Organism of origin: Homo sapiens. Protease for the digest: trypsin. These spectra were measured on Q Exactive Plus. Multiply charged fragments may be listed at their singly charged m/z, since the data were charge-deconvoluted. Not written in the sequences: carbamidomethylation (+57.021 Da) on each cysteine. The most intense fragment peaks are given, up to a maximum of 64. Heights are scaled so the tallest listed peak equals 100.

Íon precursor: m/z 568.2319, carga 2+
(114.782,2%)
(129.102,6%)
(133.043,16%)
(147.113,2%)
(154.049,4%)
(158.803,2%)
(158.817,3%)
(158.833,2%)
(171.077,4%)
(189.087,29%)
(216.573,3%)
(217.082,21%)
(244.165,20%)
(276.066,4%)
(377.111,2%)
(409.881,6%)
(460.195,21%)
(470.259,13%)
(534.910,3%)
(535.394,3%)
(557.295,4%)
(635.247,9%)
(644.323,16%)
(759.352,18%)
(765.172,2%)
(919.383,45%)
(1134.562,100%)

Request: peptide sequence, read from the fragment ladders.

With m/z 568.2319 and charge 2+, the precursor has a neutral mass of 1134.449 Da.

y series, read from the C-terminus, starting from water plus a proton (19.018):
y1 147.113: +128.095 = K
y2 244.165: +97.052 = P
y4 470.259: +226.094 = a gap consistent with E + P
y5 557.295: +87.036 = S
y6 644.323: +87.028 = S
y7 759.352: +115.029 = D
y8 919.383: +160.031 = C(+57.02)
Gap from the last y ion to MH+: 216.07 = a gap consistent with D + T, or E + S

Stepping through the b ions from the N-terminus, beginning from a proton (1.007):
b2 217.082: +216.075 = a gap consistent with D + T, or E + S
b3 377.111: +160.029 = C(+57.02)

So far the sequence reads [gap 216.075]CDSS[gap 226.094]PK, with masses in place of the unread parts.

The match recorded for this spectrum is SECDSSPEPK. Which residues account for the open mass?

216.075: SE, 216.075 by calculation
226.094: PE, 226.095 by calculation
The peptide's calculated mass is 1134.450 Da.

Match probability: 0.99
Peak assignments: y8 (919.383) | a2 (189.087) | y8^2 (460.195) | b2 (217.082) | y2 (244.165) | y7 (759.352) | Imm-C(cam) (133.043) | y6 (644.323) | y4 (470.259) | y1-18 (129.102) | internal-CD (276.066) | y5 (557.295) | y1 (147.113) | b3 (377.111)